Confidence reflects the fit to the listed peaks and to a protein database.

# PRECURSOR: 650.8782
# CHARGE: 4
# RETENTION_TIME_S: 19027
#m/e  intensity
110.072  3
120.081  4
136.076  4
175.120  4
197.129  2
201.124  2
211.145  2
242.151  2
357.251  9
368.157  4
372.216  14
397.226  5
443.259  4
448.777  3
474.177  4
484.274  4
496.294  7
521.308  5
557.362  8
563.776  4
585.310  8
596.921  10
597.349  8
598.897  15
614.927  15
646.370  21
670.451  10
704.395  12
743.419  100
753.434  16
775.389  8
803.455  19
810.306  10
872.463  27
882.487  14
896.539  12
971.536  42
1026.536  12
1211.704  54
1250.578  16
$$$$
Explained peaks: 357.251 is y3 +PIK | 557.362 is y5 +SL | 670.451 is y6 +I | 896.539 is y8 +PE | 448.777 is y8^2 | 1211.704 is y11 +PAF | 597.349 is y11-18^2 | 646.370 is parent-18^4 | 368.157 is internal TEH | 110.072 is imm. H | 120.081 is imm. F | 136.076 is imm. Y
Plausible peptides: {"LLTEHLGYLVLHPAFPEISLPIK": "fairly high"}
PTMs: none
Chemical formula: C126H198N28O31
Calculated mass: 2599.4778 Da
Intensity explained: 27%
From protein: Noc2p family protein (BN1205_074070, B9QB60)
Location: 830-852
Protein's organism: Toxoplasma gondii
Neutral mass: 2599.484 Da
Residues whose order the peaks leave open: L1-H12, P13-F15, P16-E17, S19-L20, P21-K23
Probable second peptide in the scan: EILQPLWVVEPPNFLR/3 at m/z 650.70, with 175.120 is y1 | 484.274 is b4 | 743.419 is y6 | 872.463 is y7 | 971.536 is y8

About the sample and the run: The study's record names Homo sapiens and Toxoplasma gondii RH. The sample was digested using trypsin. Data were collected on Q Exactive HF.